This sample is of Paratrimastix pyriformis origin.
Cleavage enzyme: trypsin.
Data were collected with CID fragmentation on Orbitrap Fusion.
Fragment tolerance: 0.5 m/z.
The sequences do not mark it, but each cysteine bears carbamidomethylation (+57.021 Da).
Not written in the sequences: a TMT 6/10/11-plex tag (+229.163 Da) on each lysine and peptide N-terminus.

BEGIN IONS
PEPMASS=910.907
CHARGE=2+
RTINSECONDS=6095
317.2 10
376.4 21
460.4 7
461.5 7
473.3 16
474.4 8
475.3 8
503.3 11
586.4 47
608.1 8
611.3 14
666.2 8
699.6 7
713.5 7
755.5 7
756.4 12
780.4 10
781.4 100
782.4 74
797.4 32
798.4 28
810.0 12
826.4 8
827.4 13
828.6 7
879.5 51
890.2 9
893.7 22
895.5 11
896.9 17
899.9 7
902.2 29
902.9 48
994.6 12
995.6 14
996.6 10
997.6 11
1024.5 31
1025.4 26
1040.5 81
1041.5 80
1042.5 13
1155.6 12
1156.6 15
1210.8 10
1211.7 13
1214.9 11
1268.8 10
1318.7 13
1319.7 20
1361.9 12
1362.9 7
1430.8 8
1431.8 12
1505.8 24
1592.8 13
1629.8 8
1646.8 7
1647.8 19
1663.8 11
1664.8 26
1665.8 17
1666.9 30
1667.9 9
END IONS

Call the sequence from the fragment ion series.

Neutral precursor mass: 1819.799 Da, from m/z 910.907 at charge 2+.

The y-ion series, read from the C-terminus, with a start of 19.018 (water plus a proton):
y 611.3: +592.3 = an unresolved gap
y 797.4: +186.1 = W
y 1040.5: +243.1 = tentatively D + Q, or E + N, or G + W, or R + S, order unknown
y 1155.6: +115.1 = D
What remains between the final y ion and the whole peptide (MH+)? 665.2 = an unresolved gap

b series, read from the N-terminus, starting from a proton (1.007):
b1 317.2: +316.2 = S with the terminal +229.16
b2 503.3: +186.1 = W
b3 666.2: +162.9 = Y
b4 781.4: +115.2 = D
b5 895.5: +114.1 = N
b6 1024.5: +129.0 = E
b 1430.8: +406.3 = an unresolved gap
b 1646.8: +216.0 = tentatively D + T, or E + S, order unknown
From the last b ion up to MH+ less water: 156.0 = R

b 1430.8 plus y 611.3 differs from the neutral mass plus two protons by 220.3 = tentatively G + Y, order unknown

Combined: SWYDNEW{220.3}{216.0}R. These steps give only the mass of each gap.

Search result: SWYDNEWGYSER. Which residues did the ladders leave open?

The gap of 220.3 is GY, calculated 220.085.
The gap of 216.0 is SE, calculated 216.075.
Peptide mass: 1819.800 Da (calculated).

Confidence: 99%
Peak assignments: 317.2 [b1]; 475.3 [a2]; 503.3 [b2]; 611.3 [y5]; 666.2 [b3]; 780.4 [y6-NH3]; 781.4 [b4]; 797.4 [y6]; 895.5 [b5]; 902.2 [precursor-H2O++]; 1024.5 [b6]; 1025.4 [b6 M+1]; 1040.5 [y8]; 1155.6 [y9]; 1430.8 [b9]; 1629.8 [b11-NH3]; 1646.8 [b11]